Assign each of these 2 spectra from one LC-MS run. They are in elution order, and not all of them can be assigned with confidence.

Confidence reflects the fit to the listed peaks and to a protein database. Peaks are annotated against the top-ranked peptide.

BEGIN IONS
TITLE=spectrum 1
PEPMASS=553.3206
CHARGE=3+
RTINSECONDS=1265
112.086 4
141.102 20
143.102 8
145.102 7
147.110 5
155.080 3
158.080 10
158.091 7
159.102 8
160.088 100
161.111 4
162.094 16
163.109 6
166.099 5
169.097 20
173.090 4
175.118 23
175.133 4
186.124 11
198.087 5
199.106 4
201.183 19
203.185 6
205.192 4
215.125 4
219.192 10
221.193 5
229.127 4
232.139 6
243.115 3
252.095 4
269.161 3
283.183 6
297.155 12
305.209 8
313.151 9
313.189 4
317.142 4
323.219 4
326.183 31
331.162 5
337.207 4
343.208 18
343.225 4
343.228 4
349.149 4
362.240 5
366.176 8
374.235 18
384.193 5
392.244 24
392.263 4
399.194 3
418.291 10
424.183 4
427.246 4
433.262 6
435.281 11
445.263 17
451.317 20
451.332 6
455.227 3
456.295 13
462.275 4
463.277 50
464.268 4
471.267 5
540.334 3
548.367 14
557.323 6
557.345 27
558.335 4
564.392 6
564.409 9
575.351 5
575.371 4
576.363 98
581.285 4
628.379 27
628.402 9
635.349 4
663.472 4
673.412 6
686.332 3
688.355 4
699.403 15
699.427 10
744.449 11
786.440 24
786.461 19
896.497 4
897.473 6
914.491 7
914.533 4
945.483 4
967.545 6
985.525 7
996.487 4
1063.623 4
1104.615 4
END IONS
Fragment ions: 175.118 -> y1, 343.208 -> y3, 456.295 -> y4, 557.345 -> y5, 628.379 -> y6, 699.403 -> y7, 786.440 -> y8, 914.491 -> y9, 985.525 -> y10, 392.244 -> b1, 463.277 -> b2, 576.363 -> b3, 673.412 -> b4, 744.449 -> b5, 158.091 -> y1-NH3, 229.127 -> y2-NH3, 326.183 -> y3-NH3, 896.497 -> y9-H2O, 897.473 -> y9-NH3, 967.545 -> y10-H2O, 445.263 -> b2-H2O, 435.281 -> a2, 548.367 -> a3, 141.102 -> internal PA-CO, 155.080 -> internal AT-H2O, 169.097 -> internal PA, 173.090 -> internal AT, 297.155 -> internal PAQ, 112.086 -> imm. R-NH3, 305.209 -> whole tag
Best hit: [iTRAQ8plex]-SALPAQSAATLPAR
Match probability: 99%
Elemental formula: C65[13C]7H124N21[15N]O22
Calculated monoisotopic mass: 1656.9466 Da
Measured neutral mass: 1656.940 Da

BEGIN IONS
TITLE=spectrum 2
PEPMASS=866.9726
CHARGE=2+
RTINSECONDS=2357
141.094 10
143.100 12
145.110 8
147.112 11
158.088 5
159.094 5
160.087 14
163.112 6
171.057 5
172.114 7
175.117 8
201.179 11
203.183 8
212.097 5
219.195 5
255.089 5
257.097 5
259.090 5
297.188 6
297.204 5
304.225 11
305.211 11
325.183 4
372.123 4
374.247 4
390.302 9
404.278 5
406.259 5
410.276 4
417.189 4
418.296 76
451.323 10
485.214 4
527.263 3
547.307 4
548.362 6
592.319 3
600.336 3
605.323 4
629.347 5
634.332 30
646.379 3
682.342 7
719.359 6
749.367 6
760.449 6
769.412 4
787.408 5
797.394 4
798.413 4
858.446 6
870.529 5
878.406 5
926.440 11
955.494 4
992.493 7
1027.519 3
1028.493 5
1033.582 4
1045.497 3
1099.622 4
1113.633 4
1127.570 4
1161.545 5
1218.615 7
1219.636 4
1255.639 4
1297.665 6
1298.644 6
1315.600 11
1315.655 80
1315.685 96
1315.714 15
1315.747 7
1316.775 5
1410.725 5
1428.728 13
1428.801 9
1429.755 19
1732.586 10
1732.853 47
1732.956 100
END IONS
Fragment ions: 175.117 -> y1, 547.307 -> y4, 634.332 -> y5, 749.367 -> y6, 878.406 -> y7, 1218.615 -> y11, 1315.655 -> y12, 418.296 -> b1, 1099.622 -> b8, 1297.665 -> y12-H2O, 1298.644 -> y12-NH3, 390.302 -> a1, 1732.956 -> precursor, 305.211 -> whole tag
Best hit: [iTRAQ8plex]-IPGGIIEDSC[Carbamidomethyl]VLR
Match probability: 75%
Competing matches: anything else (prob. 25%)
Measured neutral mass: 1731.931 Da

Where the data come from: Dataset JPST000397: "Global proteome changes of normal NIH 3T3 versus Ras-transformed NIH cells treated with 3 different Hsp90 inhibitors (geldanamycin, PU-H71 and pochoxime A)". Sampled organism(s): Mus musculus. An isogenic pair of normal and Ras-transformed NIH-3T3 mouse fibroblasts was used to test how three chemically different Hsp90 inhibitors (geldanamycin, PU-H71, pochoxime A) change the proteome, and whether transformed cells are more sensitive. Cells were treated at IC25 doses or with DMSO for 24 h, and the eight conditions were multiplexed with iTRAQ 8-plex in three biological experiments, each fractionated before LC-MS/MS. Digest: trypsin. Instrument of acquisition: TripleTOF 5600.